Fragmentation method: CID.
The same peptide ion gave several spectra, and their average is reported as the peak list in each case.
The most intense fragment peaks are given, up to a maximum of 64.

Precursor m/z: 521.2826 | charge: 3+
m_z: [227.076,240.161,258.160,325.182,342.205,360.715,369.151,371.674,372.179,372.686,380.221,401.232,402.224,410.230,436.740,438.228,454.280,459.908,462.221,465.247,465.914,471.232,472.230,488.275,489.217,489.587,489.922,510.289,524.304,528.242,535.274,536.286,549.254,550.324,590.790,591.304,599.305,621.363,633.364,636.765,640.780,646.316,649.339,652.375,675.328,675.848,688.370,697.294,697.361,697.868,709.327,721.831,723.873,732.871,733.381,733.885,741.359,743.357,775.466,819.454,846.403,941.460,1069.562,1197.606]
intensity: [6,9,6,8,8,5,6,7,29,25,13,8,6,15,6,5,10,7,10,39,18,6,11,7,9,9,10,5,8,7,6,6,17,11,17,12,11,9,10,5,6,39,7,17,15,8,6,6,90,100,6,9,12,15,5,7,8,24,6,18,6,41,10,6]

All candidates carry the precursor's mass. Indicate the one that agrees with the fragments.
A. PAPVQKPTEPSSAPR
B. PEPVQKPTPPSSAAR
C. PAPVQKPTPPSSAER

Candidate C. How many b and y ions match? 13 for A, 2 for B and 16 for C.

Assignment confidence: 99%
Fragment matches:
- 462.221: y4
- 549.254: y5
- 646.316: y6
- 743.357: y7
- 372.179: y7^2
- 941.460: y9
- 471.232: y9^2
- 1069.562: y10
- 535.274: y10^2
- 1197.606: y11
- 599.305: y11^2
- 697.361: y13^2
- 465.247: y13^3
- 732.871: y14^2
- 621.363: b6
- 819.454: b8
- 410.230: b8^2
- 590.790: y11-17^2
- 688.370: y13-18^2
- 723.873: y14-18^2
- 401.232: b8-18^2
- 325.182: internal-PVQ
- 550.324: internal-PVQKP
- 372.686: y7^2 isotope
- 697.868: y13^2 isotope
- 733.381: y14^2 isotope
- 733.885: y14^2 2nd isotope